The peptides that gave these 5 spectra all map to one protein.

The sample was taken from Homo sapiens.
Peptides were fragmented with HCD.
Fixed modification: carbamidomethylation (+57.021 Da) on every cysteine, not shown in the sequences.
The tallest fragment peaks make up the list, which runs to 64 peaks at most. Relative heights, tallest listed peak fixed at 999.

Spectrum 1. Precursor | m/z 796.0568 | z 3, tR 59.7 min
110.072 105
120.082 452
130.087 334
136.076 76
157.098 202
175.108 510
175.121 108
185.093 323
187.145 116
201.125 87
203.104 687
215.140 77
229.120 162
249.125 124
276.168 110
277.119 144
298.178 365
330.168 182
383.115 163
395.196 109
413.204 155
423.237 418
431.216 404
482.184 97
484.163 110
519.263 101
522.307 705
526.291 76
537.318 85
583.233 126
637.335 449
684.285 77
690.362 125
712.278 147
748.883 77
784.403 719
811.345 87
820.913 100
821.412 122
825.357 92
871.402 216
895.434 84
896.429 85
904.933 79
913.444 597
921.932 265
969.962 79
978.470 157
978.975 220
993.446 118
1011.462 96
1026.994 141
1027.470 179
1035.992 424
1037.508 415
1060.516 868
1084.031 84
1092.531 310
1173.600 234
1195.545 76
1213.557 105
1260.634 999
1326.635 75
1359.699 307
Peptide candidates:
- [Acetyl]-TIDLTCSGHVSIFEFDVFTR (confidence 99%)
Peak annotations: immonium H (110.072), immonium F (120.082), y_1+ (175.121), internal LT-CO (187.145), internal SI (201.125), internal LT (215.140), internal ID (229.120), internal FT (249.125), y_2+ (276.168), internal FE (277.119), internal DLT (330.168), y_3+ (423.237), y_4+ (522.307), y_5+ (637.335), y_12++ (748.883), y_6+ (784.403), y_14++ (820.913), y_14++ iso1 (821.412), y_7-H2O+ (895.434), y_7-H2O+ iso1 (896.429), y_7+ (913.444), y_8+ (1060.516), y_9+ (1173.600), b_11-H2O+ (1195.545), b_11+ (1213.557), y_10+ (1260.634), b_12+ (1326.635), y_11+ (1359.699)

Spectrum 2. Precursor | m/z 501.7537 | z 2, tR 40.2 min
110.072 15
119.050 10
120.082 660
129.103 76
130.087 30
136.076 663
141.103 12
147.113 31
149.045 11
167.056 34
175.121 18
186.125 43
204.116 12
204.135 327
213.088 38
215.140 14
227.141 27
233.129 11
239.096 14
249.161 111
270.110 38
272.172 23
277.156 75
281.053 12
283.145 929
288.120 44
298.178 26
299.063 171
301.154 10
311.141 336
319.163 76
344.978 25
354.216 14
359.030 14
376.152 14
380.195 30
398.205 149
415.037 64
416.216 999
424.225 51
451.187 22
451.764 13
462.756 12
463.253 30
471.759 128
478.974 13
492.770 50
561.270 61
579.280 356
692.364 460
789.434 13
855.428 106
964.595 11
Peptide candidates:
- FYLYPDGK (confidence 99%)
Peak annotations: immonium F (120.082), y_1-H2O+ (129.103), y_1-NH3+ (130.087), immonium Y (136.076), y_1+ (147.113), y_2-H2O+ (186.125), y_2+ (204.135), internal PD (213.088), internal YL-CO (249.161), internal PDG (270.110), internal YL (277.156), a_2+ (283.145), y_3-H2O+ (301.154), b_2+ (311.141), y_3+ (319.163), internal YPD (376.152), y_4-H2O+ (398.205), y_4+ (416.216), b_3+ (424.225), y_5-H2O+ (561.270), y_5+ (579.280), y_6+ (692.364), y_7+ (855.428)

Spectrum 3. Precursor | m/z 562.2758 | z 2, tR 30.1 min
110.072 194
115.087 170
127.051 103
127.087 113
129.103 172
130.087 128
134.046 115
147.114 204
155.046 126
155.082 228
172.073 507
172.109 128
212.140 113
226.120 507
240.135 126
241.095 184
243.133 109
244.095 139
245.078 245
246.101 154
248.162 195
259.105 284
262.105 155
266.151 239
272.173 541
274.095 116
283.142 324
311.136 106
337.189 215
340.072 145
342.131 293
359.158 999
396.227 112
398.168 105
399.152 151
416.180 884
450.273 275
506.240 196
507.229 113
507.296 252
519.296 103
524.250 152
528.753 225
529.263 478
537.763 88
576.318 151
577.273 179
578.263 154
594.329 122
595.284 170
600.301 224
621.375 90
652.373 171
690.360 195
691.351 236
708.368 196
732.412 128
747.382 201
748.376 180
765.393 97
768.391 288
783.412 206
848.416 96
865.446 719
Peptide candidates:
- GNSPPAALGPQD (confidence 99%)
Peak annotations: internal GP-CO (127.087), y_1+ (134.046), b_2-NH3+ (155.046), internal GP (155.082), b_2+ (172.073), internal PQ (226.120), internal PAA (240.135), b_3-H2O+ (241.095), y_2-H2O+ (244.095), y_2-NH3+ (245.078), b_3+ (259.105), y_2+ (262.105), internal PPA (266.151), internal GPQ (283.142), internal PPAA (337.189), y_3-NH3+ (342.131), y_3+ (359.158), internal LGPQ (396.227), y_4-H2O+ (398.168), y_4-NH3+ (399.152), y_4+ (416.180), internal PPAAL (450.273), b_6-H2O+ (506.240), internal PPAALG (507.296), b_6+ (524.250), y_5+ (529.263), b_7-H2O+ (577.273), b_7-NH3+ (578.263), b_7+ (595.284), y_6+ (600.301), b_8-H2O+ (690.360), b_8-NH3+ (691.351), b_8+ (708.368), b_9-H2O+ (747.382), b_9+ (765.393), y_8+ (768.391), y_9-NH3+ (848.416), y_9+ (865.446)

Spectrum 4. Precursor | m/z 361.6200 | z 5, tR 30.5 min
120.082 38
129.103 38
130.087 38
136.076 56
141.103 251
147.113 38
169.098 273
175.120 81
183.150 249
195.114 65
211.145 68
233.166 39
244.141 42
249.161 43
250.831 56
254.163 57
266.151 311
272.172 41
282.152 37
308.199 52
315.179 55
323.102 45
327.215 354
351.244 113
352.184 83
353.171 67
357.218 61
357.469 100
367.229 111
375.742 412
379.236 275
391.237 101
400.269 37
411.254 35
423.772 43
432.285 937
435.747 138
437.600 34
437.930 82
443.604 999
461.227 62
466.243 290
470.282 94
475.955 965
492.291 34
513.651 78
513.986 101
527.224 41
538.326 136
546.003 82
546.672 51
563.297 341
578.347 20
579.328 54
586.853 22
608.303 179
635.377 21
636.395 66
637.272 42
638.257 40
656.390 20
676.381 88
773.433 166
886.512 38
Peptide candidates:
- APPLPPRPDLPPRKPR (confidence 90%)
Peak annotations: a_2+ (141.103), b_2+ (169.098), y_1+ (175.120), internal PL-CO (183.150), internal PP (195.114), internal PL (211.145), y_6+++ (250.831), y_2-H2O+ (254.163), b_3+ (266.151), y_2+ (272.172), internal PPL (308.199), y_5++ (327.215), a_4+ (351.244), y_6-NH3++ (367.229), y_6++ (375.742), b_4+ (379.236), y_3+ (400.269), y_10+++ (411.254), y_7-NH3++ (423.772), y_7++ (432.285), y_11+++ (443.604), internal PRPD (466.243), y_12+++ (475.955), y_13+++ (513.651), y_13+++ iso1 (513.986), y_9++ (538.326), y_14+++ (546.003), internal PPRPD (563.297), y_15+++ (578.347), internal PRPDL (579.328), y_5-NH3+ (636.395), y_11-NH3++ (656.390), internal PPRPDL (676.381)

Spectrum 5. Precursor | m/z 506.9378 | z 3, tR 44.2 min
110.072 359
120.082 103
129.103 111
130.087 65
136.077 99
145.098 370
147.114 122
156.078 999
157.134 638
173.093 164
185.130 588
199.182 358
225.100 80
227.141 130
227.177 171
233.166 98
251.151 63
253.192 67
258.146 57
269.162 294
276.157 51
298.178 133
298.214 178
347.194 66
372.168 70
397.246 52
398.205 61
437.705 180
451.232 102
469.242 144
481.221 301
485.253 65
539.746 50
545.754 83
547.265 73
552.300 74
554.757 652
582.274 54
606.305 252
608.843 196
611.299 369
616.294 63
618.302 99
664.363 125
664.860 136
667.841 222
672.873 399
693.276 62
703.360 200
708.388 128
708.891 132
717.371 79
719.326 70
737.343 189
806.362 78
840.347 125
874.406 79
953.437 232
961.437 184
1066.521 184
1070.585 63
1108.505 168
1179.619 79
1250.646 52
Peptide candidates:
- LAIIFSHMHAELH (confidence 99%)
Peak annotations: immonium H (110.072), immonium F (120.082), y_1+ (156.078), a_2+ (157.134), b_2+ (185.130), internal II-CO (199.182), internal SH (225.100), internal II (227.177), y_2-H2O+ (251.151), y_2+ (269.162), b_3+ (298.214), internal FSH (372.168), y_3+ (398.205), y_7++ (437.705), y_4-H2O+ (451.232), y_4+ (469.242), y_8++ (481.221), internal IFSH (485.253), y_9-H2O++ (545.754), b_10-H2O++ (552.300), y_9++ (554.757), y_5+ (606.305), y_10++ (611.299), y_11++ (667.841), y_12++ (703.360), y_6+ (737.343), y_7+ (874.406), y_8+ (961.437), y_9+ (1108.505), b_11+ (1250.646)

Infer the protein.
E3 ubiquitin-protein ligase CBL-C (CBLC, Q9ULV8).

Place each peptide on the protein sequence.
LAIIFSHMHAELH (124-136), TIDLTCSGHVSIFEFDVFTR (197-216), FYLYPDGK (306-313), APPLPPRPDLPPRKPR (433-448), GNSPPAALGPQD (459-470).

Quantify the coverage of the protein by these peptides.
69 of 474 residues, which is 15%.